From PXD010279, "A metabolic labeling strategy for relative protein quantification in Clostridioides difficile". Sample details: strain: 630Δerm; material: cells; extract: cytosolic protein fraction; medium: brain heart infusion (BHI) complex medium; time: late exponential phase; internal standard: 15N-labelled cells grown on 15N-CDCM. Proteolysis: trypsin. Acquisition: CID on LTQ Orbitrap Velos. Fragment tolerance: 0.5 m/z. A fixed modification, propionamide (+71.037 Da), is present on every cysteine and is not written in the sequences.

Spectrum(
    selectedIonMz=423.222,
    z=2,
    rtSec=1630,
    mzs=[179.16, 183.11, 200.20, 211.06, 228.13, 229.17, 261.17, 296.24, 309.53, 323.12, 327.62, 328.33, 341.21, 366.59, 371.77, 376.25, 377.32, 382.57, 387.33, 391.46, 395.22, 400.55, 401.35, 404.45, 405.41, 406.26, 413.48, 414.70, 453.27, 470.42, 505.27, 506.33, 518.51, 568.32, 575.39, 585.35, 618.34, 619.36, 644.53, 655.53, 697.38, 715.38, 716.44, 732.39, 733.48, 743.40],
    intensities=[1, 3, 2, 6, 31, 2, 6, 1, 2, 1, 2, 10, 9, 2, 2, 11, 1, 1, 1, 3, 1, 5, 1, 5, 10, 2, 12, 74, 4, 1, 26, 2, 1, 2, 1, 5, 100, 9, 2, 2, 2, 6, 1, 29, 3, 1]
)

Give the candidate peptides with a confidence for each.
INLEDGGK
Probability: 0.99

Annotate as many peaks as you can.
y3 261.17; y4 376.25; y5 505.27; y6 618.34; y7 732.39; b2 228.13; b3 341.21; b5 585.35; y7-NH3 715.38; b2-NH3 211.06; b4-NH3 453.27; a2 200.20; y4 iso1 377.32; y5 iso1 506.33; y6 iso1 619.36; y7-NH3 iso1 716.44; y7 iso1 733.48